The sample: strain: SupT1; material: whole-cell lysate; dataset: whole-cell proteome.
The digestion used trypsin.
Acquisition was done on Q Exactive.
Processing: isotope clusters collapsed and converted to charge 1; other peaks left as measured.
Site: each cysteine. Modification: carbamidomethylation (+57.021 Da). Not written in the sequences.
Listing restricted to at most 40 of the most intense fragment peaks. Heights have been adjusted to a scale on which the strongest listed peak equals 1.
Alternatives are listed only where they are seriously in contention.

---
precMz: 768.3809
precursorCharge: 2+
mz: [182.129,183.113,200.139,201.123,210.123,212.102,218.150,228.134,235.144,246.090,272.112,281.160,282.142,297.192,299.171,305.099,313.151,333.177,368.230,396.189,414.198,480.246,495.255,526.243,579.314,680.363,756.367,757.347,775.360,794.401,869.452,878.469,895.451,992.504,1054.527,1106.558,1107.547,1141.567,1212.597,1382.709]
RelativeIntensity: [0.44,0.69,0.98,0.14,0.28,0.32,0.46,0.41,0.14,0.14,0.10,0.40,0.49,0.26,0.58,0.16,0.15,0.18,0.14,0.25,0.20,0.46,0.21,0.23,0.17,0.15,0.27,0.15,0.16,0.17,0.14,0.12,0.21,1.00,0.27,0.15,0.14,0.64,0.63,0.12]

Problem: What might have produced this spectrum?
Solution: QVAMNPTNTVFDAK, 99%

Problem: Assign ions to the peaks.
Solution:
  992.504 y9
  200.139 a2
  299.171 b3
  282.142 b3-NH3
  480.246 y4
  218.150 y2
  228.134 b2
  281.160 b3-H2O
  212.102 internal-NP
  210.123 b2-H2O
  526.243 b5-H2O
  895.451 y8
  414.198 internal-PTNT
  333.177 y3
  794.401 y7
  579.314 y5
  680.363 y6
  1106.558 y10
  313.151 internal-NPT
  246.090 internal-MN
  201.123 y2-NH3